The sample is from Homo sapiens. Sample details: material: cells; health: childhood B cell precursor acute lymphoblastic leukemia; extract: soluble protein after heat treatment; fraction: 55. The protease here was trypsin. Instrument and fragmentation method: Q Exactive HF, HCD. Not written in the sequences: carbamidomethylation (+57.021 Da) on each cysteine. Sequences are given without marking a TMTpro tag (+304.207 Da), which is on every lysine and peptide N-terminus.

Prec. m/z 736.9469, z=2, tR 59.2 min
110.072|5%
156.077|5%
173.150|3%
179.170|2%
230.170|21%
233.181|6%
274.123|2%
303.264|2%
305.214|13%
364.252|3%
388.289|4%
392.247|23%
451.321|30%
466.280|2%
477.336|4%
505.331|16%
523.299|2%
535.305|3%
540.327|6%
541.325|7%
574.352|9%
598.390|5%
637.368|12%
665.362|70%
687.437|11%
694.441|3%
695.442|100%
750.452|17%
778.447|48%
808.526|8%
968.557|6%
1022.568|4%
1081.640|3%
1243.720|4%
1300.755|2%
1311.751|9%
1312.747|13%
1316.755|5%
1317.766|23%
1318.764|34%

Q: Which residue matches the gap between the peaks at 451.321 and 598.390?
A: The distance between the peaks is 147.069, which fits the residue mass of phenylalanine (F), 147.068.

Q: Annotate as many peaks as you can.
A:
451.321	y1 +K
598.390	y2 +F
695.442	y3 +P
808.526	y4 +I
968.557	y5 +C
1081.640	y6 +L
541.325	y6(2+)
392.247	b1 +S
505.331	b2 +L
665.362	b3 +C
778.447	b4 +I
1022.568	b6 +PF
364.252	a1
477.336	a2
637.368	a3
750.452	a4
274.123	LC internal
305.214	whole tag

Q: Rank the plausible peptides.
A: SLCIPFK
ID confidence: near certain

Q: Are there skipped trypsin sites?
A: It has none.